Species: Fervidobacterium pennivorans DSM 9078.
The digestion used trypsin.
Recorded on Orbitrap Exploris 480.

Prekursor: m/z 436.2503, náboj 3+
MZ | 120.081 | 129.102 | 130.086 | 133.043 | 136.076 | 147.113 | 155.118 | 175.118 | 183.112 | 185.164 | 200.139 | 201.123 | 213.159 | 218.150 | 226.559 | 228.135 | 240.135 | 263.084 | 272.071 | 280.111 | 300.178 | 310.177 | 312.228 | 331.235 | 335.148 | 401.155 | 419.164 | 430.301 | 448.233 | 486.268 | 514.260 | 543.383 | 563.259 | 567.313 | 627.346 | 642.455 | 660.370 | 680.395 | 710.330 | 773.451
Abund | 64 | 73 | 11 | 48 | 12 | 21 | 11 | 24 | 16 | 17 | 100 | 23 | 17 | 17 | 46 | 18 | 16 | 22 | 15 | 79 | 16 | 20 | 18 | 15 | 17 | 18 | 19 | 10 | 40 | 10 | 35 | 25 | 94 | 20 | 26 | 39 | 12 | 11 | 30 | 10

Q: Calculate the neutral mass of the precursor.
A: Applying (m/z − 1.00728) × 3 yields 1305.729 Da.

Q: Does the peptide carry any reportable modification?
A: None.

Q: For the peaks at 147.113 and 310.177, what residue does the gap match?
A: It works out to 163.064, which fits tyrosine (Y) (residue mass 163.063).

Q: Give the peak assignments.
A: y1-H2O 129.102 | b4 514.260 | b5 627.346 | a2 201.123 | y1 147.113 | y2 310.177 | y4 567.313 | immonium Y 136.076 | y1-NH3 130.086 | y5 680.395 | a4 486.268

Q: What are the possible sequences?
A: DIREILEKYK [99%]

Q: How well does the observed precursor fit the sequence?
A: The error is -0.1 ppm relative to the theoretical m/z of 436.2504.